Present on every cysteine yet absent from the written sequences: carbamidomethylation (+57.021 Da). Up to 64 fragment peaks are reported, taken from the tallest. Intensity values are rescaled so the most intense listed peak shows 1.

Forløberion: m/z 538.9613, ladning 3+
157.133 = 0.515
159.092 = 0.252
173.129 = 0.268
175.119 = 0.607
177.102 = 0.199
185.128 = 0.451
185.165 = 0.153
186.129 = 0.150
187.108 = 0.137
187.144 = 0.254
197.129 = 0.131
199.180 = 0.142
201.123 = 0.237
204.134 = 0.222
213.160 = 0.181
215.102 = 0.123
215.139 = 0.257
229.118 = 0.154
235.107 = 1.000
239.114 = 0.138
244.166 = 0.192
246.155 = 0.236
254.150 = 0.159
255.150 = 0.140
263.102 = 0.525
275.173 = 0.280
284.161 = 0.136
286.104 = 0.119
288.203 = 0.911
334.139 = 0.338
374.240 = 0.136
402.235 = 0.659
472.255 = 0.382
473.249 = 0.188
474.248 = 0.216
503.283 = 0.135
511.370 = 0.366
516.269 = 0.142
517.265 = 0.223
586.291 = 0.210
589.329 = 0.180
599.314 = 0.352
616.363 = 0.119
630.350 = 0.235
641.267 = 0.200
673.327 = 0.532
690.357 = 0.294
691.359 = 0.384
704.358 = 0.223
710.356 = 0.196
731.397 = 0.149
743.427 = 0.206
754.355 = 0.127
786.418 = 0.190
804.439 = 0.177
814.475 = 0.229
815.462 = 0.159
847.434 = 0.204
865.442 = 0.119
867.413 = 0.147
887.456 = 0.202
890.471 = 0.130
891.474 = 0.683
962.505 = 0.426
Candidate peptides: {"VDSTLVLTISNPEAR": "99%"}
Modifications: none
Formula: C69H119N19O25
Theoretical neutral mass: 1613.8625 Da
Precursor mass error: -0.2 ppm
Explained intensity: 16%
Bonds covered: 9 of 14
Protein match: Acyl-CoA hydratase (paaG, Q1LPR7)
Position in protein: 10-24
Measured neutral mass: 1613.862 Da
Residues the ladder does not order: V1-D2, S3-L5, V6-L7, P12-E13
Labelled peaks:
  175.119 y1
  187.108 a2
  215.102 b2
  246.155 y2
  472.255 y4
  516.269 b5
  586.291 y5
  673.327 y6
  786.418 y7
  887.456 y8
Looks chimeric with: DFALLDPTGK (2+, m/z 538.79): y2 204.134, b2 263.102, b3 334.139, y4 402.235, y5 517.265, y6 630.350, y7 743.427

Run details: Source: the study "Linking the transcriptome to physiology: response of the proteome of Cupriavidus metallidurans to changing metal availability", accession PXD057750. The analysed material came from Cupriavidus metallidurans CH34. Experimental condition: medium: Tris-buffered mineral salt medium with sodium gluconate. Enzymatic digestion was performed using trypsin. Mass spectrometer: Orbitrap Exploris 480. Fragmentation method: HCD.